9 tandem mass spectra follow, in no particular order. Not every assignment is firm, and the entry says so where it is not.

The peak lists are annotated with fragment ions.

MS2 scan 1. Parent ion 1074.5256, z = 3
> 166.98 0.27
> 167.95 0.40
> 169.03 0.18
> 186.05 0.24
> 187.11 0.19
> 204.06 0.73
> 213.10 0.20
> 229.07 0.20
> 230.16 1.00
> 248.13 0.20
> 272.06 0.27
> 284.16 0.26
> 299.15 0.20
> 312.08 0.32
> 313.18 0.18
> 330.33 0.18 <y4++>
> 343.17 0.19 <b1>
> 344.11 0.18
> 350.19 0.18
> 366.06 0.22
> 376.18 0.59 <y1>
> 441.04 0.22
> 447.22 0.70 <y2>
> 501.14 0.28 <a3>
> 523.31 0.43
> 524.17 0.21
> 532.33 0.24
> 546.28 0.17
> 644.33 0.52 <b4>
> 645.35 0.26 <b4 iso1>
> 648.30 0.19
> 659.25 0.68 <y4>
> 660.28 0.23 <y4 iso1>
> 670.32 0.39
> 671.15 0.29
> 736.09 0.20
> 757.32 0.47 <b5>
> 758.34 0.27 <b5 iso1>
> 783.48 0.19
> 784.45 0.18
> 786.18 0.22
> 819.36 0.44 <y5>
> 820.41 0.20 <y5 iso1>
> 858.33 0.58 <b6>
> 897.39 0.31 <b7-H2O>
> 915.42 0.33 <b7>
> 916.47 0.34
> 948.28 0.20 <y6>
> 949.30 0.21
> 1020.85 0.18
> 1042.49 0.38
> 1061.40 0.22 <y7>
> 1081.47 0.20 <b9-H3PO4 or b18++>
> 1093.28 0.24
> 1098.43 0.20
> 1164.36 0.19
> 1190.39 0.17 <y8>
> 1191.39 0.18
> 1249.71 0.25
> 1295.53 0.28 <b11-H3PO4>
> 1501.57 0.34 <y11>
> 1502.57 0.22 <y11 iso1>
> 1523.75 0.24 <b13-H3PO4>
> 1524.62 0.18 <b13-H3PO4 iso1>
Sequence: [+229.1629]-LEGDLTGPS[+79.9663]VDVEVPDVELEC[+57.0215]PDAK[+229.1629], 0.98
Monoisotopic mass: 3220.5504 Da; Matched intensity: 44%; Source protein: Neuroblast differentiation-associated protein AHNAK (AHNAK, Q09666); Precursor neutral mass: 3220.555 Da; Residues the ladder does not order: E2-D4, P8-V14, P15-V17, P22-D23

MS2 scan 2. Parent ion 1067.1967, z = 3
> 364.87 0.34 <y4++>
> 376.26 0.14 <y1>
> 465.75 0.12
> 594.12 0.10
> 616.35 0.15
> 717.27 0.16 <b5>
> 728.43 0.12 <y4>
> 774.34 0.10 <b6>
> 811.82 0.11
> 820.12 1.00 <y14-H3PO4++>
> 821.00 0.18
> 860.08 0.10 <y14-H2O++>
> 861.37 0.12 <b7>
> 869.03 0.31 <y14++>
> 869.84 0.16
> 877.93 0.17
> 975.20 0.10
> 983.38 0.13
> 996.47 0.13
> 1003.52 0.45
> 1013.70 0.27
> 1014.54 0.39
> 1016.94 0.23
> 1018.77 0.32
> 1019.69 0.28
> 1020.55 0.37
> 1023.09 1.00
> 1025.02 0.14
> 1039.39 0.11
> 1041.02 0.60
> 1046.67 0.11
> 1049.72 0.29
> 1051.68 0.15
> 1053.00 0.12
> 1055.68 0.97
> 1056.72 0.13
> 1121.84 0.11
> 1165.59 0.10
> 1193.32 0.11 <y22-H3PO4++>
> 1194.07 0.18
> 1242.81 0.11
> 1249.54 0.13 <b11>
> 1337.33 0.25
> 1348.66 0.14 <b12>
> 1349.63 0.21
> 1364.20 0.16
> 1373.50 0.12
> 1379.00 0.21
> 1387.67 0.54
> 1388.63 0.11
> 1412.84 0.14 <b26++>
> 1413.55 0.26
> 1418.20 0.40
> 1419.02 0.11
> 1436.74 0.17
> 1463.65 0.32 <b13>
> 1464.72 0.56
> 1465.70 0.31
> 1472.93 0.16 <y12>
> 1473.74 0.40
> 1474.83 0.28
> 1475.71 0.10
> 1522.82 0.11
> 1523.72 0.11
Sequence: [+229.1629]-VTGTEGSSSTLVDYTSTSSTGGS[+79.9663]PVRK[+229.1629], 0.60; alternatively [+229.1629]-VTGTEGSSSTLVDYTSTS[+79.9663]STGGSPVRK[+229.1629], 0.10; alternatively [+229.1629]-VTGTEGSSSTLVDYTSTSS[+79.9663]TGGSPVRK[+229.1629], 0.10; alternatively [+229.1629]-VTGTEGSSSTLVDYTS[+79.9663]TSSTGGSPVRK[+229.1629], 0.05
The doubt is over which residue is modified.
Source protein: E3 ubiquitin-protein ligase RBBP6 (RBBP6, Q7Z6E9); Precursor neutral mass: 3198.568 Da

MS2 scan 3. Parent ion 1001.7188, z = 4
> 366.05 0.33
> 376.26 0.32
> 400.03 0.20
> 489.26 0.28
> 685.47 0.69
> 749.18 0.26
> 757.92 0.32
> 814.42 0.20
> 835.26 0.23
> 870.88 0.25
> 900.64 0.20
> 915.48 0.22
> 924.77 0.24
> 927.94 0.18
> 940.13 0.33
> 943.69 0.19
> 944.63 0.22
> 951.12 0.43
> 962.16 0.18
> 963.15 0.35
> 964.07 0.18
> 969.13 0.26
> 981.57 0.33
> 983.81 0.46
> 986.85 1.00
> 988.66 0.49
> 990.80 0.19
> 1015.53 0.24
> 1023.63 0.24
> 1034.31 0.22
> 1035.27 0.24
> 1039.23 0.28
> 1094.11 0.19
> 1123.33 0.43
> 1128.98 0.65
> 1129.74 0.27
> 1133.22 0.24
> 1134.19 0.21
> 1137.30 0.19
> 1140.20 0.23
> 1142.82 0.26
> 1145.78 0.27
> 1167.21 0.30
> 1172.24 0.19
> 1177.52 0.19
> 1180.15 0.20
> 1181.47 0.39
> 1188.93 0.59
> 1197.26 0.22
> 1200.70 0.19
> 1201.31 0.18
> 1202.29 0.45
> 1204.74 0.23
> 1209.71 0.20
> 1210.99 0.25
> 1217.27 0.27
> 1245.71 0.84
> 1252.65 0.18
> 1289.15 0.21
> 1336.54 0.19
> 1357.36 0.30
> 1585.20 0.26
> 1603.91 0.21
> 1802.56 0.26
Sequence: unknown
Precursor neutral mass: 4002.846 Da

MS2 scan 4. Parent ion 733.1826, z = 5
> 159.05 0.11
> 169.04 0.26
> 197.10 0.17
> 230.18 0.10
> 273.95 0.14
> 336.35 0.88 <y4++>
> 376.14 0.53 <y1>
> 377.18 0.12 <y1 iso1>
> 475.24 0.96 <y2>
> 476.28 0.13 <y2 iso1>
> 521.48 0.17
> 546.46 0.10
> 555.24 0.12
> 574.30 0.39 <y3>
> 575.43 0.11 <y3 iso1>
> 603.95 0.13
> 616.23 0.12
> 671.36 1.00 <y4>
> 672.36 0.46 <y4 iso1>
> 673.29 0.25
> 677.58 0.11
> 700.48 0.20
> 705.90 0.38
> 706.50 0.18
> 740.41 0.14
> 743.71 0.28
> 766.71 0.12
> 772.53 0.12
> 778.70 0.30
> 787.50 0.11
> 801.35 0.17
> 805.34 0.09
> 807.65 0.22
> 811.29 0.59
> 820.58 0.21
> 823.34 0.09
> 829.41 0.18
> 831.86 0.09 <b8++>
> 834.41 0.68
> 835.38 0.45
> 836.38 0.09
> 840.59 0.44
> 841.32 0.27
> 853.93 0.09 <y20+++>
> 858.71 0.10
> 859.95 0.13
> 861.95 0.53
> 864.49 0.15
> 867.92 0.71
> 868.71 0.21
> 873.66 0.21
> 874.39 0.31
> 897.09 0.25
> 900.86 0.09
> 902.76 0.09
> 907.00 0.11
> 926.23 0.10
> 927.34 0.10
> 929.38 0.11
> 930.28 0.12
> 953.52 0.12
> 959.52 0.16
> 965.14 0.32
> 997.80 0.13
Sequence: [+229.1629]-EK[+229.1629]EEETK[+229.1629]TSNGDLSDSTVS[+79.9663]ADPVVK[+229.1629], 0.20; alternatively [+229.1629]-EK[+229.1629]EEETK[+229.1629]TSNGDLS[+79.9663]DSTVSADPVVK[+229.1629], 0.15; alternatively [+229.1629]-EK[+229.1629]EEET[+79.9663]K[+229.1629]TSNGDLSDSTVSADPVVK[+229.1629], 0.15; alternatively [+229.1629]-EK[+229.1629]EEETK[+229.1629]TS[+79.9663]NGDLSDSTVSADPVVK[+229.1629], 0.15
The doubt is over which residue is modified.
Precursor neutral mass: 3660.877 Da

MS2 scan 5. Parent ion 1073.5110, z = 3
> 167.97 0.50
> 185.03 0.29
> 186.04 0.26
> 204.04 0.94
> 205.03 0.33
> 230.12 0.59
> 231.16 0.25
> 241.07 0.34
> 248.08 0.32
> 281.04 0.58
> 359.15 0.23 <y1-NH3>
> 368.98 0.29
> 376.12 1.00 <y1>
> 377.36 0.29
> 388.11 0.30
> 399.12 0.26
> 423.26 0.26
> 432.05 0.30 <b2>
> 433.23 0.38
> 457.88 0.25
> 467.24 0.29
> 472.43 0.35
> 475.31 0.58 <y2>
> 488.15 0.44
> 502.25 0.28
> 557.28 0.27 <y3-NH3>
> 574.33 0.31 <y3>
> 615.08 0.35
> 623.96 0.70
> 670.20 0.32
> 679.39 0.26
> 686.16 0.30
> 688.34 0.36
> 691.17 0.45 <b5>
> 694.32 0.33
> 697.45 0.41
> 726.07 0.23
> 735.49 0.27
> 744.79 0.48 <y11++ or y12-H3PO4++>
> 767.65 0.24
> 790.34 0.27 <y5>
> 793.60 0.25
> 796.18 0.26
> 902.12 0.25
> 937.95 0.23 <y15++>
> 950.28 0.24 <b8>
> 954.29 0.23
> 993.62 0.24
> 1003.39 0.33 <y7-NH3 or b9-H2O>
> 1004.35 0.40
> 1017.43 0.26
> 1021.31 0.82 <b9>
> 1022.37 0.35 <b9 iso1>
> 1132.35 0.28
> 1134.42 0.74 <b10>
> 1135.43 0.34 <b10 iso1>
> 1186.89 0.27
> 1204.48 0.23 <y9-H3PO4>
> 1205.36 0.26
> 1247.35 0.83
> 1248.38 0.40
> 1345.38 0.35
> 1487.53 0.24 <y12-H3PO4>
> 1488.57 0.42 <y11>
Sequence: [+229.1629]-DSGSDTASAIIPSTTPSVDS[+79.9663]DDESVVK[+229.1629], 0.35; alternatively [+229.1629]-DSGSDTASAIIPSTTPSVDSDDES[+79.9663]VVK[+229.1629], 0.20; alternatively [+229.1629]-DSGSDTASAIIPSTT[+79.9663]PSVDSDDESVVK[+229.1629], 0.15; alternatively [+229.1629]-DSGSDTASAIIPSTTPS[+79.9663]VDSDDESVVK[+229.1629], 0.15
The doubt is over which residue is modified.
Source protein: Rab11 family-interacting protein 1 (RAB11FIP1, Q6WKZ4); Precursor neutral mass: 3217.511 Da

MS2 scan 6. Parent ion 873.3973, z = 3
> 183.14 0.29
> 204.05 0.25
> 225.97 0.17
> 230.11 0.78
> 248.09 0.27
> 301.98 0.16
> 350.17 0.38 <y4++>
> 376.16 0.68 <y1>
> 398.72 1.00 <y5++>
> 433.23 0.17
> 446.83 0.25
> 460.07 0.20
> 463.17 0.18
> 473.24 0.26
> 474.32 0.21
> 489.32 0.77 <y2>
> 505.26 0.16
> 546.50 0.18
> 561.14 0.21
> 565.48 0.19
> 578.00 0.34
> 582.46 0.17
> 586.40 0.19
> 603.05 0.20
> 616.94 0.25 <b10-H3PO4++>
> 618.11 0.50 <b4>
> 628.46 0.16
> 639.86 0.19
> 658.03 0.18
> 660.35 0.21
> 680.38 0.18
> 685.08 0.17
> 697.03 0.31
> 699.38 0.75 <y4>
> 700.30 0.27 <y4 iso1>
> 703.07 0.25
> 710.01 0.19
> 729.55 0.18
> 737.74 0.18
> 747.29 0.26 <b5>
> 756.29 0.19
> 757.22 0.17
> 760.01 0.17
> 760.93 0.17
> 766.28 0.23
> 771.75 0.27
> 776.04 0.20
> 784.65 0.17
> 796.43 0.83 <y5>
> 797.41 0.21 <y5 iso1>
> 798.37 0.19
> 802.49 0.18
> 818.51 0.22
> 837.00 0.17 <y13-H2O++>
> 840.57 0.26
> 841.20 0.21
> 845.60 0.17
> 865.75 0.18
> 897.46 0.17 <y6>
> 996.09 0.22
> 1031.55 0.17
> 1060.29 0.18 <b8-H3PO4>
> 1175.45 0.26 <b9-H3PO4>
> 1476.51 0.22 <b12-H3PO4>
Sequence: [+229.1629]-GSEDET[+79.9663]DDDGEDFTPPILK[+229.1629], 0.99
Monoisotopic mass: 2617.1726 Da; Matched intensity: 40%; Source protein: Hepatocyte nuclear factor 1-alpha (HNF1A, P20823); Precursor neutral mass: 2617.170 Da; Residues the ladder does not order: G1-D4, T6-F13, P16-I17

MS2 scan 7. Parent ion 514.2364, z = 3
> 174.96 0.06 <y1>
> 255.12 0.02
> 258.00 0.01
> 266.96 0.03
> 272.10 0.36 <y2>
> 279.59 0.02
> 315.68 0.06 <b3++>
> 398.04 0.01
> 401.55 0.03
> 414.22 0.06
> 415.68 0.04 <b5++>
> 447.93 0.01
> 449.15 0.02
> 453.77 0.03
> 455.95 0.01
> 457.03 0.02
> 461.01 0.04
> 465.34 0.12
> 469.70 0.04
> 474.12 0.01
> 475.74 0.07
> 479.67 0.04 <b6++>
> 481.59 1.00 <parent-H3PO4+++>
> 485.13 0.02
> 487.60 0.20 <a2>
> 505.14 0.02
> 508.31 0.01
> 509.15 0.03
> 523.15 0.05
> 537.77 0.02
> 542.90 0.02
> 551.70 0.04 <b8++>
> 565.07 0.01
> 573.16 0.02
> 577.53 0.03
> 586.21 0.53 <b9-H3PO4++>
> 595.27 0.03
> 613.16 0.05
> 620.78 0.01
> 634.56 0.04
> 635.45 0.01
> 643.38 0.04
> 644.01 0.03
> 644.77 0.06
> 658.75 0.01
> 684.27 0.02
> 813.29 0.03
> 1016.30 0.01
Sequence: [+229.1629]-ERDAEQSGS[+79.9663]PR, 0.99
Monoisotopic mass: 1539.6882 Da; Matched intensity: 67%; Source protein: Nuclear factor 1 C-type (NFIC, P08651); Precursor neutral mass: 1539.687 Da; Residues the ladder does not order: E1-D3, A4-E5, S7-G8

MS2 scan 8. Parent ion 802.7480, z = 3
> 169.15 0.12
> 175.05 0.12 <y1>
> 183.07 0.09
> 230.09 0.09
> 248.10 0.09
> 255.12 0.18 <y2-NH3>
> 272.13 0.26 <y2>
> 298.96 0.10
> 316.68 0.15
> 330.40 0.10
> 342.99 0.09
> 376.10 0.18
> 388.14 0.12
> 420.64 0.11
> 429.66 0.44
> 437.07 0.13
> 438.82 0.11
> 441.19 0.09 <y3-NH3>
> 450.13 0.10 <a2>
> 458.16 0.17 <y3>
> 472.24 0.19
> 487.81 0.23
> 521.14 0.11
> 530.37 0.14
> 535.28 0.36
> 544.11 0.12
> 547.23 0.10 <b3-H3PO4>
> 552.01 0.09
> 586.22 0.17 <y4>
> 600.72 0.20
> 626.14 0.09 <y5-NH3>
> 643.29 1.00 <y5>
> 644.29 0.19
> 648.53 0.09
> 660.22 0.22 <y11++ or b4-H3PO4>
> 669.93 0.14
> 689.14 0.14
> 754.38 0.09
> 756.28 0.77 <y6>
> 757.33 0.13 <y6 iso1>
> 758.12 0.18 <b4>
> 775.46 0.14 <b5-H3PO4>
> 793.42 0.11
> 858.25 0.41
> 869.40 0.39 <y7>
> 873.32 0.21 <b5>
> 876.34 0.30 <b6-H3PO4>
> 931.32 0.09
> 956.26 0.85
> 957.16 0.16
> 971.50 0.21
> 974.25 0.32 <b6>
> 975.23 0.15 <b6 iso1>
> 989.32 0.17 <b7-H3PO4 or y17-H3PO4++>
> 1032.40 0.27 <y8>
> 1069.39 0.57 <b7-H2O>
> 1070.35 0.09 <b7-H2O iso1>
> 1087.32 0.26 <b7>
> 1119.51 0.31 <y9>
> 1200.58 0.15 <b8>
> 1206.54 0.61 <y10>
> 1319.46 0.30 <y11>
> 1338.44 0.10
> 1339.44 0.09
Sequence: [+229.1629]-TFS[+79.9663]LDTILSSYLLGQWPR, 0.65; alternatively [+229.1629]-T[+79.9663]FSLDTILSSYLLGQWPR, 0.35
The doubt is over which residue is modified.
Source protein: Protein FAM117A (FAM117A, Q9C073); Precursor neutral mass: 2405.222 Da

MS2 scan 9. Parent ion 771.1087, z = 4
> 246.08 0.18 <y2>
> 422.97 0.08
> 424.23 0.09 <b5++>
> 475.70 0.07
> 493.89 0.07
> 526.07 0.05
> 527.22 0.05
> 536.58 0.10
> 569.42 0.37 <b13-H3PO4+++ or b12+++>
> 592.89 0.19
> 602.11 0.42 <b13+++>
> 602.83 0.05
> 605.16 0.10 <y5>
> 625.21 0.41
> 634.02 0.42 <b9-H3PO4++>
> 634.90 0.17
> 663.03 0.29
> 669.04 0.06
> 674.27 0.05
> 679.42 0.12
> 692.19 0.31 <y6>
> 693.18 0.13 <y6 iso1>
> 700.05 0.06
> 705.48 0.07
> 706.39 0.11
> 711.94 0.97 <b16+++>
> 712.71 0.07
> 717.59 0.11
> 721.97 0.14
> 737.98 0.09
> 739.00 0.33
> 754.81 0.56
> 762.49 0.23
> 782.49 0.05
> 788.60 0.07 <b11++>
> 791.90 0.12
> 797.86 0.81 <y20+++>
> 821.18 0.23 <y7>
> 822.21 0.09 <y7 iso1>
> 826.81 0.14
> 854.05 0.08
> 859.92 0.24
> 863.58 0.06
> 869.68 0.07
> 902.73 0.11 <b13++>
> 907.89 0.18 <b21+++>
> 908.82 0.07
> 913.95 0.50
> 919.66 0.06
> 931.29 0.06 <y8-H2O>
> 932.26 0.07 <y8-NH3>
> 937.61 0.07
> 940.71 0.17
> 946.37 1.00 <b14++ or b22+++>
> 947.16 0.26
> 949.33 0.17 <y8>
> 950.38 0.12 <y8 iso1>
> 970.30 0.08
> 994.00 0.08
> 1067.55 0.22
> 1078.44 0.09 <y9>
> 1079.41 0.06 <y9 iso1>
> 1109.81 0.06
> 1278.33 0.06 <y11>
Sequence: [+229.1629]-TVC[+57.0215]TRPPRS[+79.9663]PNEVSLEQESEDDAR, 0.90; alternatively [+229.1629]-T[+79.9663]VC[+57.0215]TRPPRSPNEVSLEQESEDDAR, 0.05
The doubt is over which residue is modified.
Monoisotopic mass: 3080.4073 Da; Matched intensity: 51%; Source protein: FERM, ARHGEF and pleckstrin domain-containing protein 2 (FARP2, O94887); Precursor neutral mass: 3080.406 Da; Residues the ladder does not order: T1-T4, P6-N11, E12-V13, S14-L15, E20-D21, A23-R24

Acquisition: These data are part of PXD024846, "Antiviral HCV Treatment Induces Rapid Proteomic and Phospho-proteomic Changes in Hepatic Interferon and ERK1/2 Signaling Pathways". In terms of species, the sample is from Homo sapiens. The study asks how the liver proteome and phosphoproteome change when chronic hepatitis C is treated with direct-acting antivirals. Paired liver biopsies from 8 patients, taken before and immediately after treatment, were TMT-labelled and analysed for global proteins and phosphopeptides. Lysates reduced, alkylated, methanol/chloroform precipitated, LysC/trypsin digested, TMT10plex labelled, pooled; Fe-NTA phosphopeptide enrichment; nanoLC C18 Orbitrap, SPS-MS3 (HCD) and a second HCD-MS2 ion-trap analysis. For these measurements the instrument was Orbitrap Fusion. Low-resolution MS/MS; allow 0.5 m/z on fragment masses.